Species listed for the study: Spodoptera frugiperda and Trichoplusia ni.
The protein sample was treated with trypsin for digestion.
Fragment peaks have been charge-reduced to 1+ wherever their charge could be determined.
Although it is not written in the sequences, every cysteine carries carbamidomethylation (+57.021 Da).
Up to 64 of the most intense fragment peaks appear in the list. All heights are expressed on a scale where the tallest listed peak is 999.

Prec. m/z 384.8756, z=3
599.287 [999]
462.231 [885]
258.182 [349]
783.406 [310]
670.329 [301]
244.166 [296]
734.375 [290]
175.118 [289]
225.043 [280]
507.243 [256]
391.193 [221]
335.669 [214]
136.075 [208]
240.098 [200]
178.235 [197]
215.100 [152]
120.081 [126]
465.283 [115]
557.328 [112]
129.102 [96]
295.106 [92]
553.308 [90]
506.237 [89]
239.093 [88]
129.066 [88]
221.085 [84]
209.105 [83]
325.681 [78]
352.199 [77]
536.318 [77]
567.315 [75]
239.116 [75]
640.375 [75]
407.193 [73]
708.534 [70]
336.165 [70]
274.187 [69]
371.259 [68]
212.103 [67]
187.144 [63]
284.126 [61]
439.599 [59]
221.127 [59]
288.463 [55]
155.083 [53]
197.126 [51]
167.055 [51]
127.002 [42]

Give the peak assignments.
mz,ion
175.12,y1+ +R
391.19,y3+ +SE
462.23,y4+ +A
599.29,y5+ +H
670.33,y6+ +A
335.67,y6++
783.41,y7+ +L
239.12,b2-H2O+
240.10,b2-NH3+
352.20,b3-H2O+
465.28,b4-H2O+
536.32,b5-H2O+
209.11,internal-AH

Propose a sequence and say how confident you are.
QQLLAHASER (confident, 99%)